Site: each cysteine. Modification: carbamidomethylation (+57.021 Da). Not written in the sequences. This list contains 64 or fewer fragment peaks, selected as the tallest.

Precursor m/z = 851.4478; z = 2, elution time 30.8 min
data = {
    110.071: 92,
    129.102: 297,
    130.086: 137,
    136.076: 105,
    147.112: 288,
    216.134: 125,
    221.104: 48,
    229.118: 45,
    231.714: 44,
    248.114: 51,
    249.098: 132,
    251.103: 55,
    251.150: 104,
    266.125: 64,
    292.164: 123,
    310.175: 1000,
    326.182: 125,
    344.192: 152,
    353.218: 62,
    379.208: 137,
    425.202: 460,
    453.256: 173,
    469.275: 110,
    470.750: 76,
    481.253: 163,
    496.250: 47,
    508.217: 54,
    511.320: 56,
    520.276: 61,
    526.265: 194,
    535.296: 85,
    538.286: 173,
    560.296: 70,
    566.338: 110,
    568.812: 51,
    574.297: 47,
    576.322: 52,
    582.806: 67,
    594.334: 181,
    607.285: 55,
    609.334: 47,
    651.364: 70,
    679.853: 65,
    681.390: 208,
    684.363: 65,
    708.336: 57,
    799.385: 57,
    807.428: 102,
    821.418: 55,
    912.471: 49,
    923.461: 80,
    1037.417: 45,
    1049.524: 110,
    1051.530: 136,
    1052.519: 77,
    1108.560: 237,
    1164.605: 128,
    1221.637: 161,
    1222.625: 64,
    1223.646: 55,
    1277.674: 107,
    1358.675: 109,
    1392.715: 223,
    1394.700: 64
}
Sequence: SKQHLGGSQQLLN[Deamidated]YK
Reliability: near certain, 99%
Modified residues: deamidation on N13; Formula: C74H120N22O24; Calculated mass: 1700.8846 Da; Precursor mass error: -2.1 ppm; Bond coverage: 11 of 14; Source protein: Semenogelin-2 (SEMG2, Q02383)
Annotated peaks: 110.07 (imm H); 129.10 (y1-H2O); 130.09 (y1-NH3); 136.08 (imm Y); 147.11 (y1); 216.13 (b2); 229.12 (int LN[Deamidated]); 251.15 (int HL); 266.13 (int QH); 292.16 (y2-H2O); 310.18 (y2); 326.18 (b3-H2O); 344.19 (b3); 379.21 (int QHL); 425.20 (y3); 453.26 (a4); 481.25 (b4); 520.28 (y4-H2O); 526.27 (b10++); 538.29 (y4); 566.34 (a5); 574.30 (b11-NH3++); 576.32 (b5-H2O); 582.81 (b11++); 594.33 (b5); 651.36 (b6); 679.85 (y12++); 923.46 (b9); 1051.53 (b10); 1108.56 (y10); 1164.61 (b11); 1221.64 (y11); 1277.67 (b12); 1392.72 (b13)

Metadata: The sample material stems from Homo sapiens. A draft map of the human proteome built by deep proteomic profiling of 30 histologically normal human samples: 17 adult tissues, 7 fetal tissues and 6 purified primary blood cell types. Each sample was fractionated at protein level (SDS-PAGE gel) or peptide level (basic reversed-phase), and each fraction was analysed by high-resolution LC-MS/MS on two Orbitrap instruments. Recorded for this sample: clinical group: histologically normal; time: adult; material: prostate; extract: basic reversed-phase peptide fractionation; method: basic reversed-phase fractionation, LTQ Orbitrap Elite; fraction: 04. Proteins were cut into peptides with trypsin. The peptide ions were fragmented by HCD.